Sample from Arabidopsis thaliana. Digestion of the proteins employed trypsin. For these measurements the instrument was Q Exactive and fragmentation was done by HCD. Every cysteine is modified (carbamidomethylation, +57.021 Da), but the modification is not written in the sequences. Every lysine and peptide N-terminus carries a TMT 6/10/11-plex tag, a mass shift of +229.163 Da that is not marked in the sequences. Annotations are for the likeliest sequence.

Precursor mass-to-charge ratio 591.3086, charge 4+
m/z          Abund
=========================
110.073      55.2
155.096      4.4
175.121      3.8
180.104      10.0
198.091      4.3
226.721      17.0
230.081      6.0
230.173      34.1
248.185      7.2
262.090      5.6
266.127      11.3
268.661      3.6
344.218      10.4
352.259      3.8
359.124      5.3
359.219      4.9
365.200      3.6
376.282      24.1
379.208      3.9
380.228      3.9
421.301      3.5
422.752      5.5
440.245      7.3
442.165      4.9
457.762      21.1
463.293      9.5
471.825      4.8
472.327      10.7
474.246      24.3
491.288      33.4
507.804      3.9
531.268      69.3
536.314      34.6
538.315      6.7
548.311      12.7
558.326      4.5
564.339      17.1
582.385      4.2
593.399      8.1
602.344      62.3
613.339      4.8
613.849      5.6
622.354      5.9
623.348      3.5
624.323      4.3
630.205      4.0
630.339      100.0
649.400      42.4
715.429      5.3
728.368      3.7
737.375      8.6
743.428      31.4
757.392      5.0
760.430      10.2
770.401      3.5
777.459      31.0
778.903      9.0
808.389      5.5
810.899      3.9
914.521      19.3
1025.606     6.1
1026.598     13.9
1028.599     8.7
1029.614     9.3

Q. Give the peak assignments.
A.
y1 +K 376.28
y2 +C 536.31
y2²⁺ 268.66
y3 +L 649.40
y4 +Q 777.46
y5 +H 914.52
y5²⁺ 457.76
b1 +E 359.22
b2 +D 474.25
b3 +G 531.27
b4 +V 630.34
b5 +I 743.43
y4-NH3 760.43
y8-H2O²⁺ 613.34
y10-NH3²⁺ 728.37
a4 602.34
a5 715.43
int. ND 230.08
int. M(ox)N 262.09
int. HQ 266.13
int. NDE 359.12
int. VHQ 365.20
int. HQL 379.21
imm. H 110.07
cleaved tag 230.17
y8-H2O²⁺ 13C 613.85

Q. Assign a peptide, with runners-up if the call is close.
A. EDGVIM(ox)NDETVHQLCK, 0.99

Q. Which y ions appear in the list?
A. y1, y2, y3, y4 and y5.

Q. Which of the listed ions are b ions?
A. b1, b2, b3, b4 and b5.

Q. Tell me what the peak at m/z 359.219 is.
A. The peak at m/z 359.219 belongs to b1, i.e. the first residue (E), charge 1+.

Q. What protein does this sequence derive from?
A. Delta-aminolevulinic acid dehydratase 1, chloroplastic (HEMB1, Q9SFH9), residues 237 to 252 (other genes whose proteins hold it: 1).